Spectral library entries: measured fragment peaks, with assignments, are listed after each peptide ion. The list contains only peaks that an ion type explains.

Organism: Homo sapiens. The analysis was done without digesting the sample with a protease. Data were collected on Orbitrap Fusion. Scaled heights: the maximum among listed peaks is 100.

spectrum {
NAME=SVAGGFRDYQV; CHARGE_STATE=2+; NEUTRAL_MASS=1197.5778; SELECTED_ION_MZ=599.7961
mz	Abundance [%]	ion
120.081	2	Imm-F
129.066	1	int(AG)
136.076	3	Imm-Y
159.112	40	a2
187.107	17	b2
229.117	1	y2-NH3
790.382	5	b8
827.405	2	y6
884.418	5	y7
924.416	5	y8-NH3
925.450	5	a9
941.445	34	y8
953.442	5	b9
995.458	9	y9-NH3
1012.482	100	y9
1053.509	3	a10
1081.505	3	b10
}
Chance of being right: 99%

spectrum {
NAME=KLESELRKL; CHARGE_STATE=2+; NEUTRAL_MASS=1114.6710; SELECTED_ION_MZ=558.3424
mz	Abundance [%]	ion
353.219	7	b3-H2O
529.379	16	y4
549.833	15	precursor-NH3++
745.456	22	y6
856.490	17	b7
874.500	100	y7
987.584	89	y8
1115.679	90	precursor
}
Chance of being right: 99%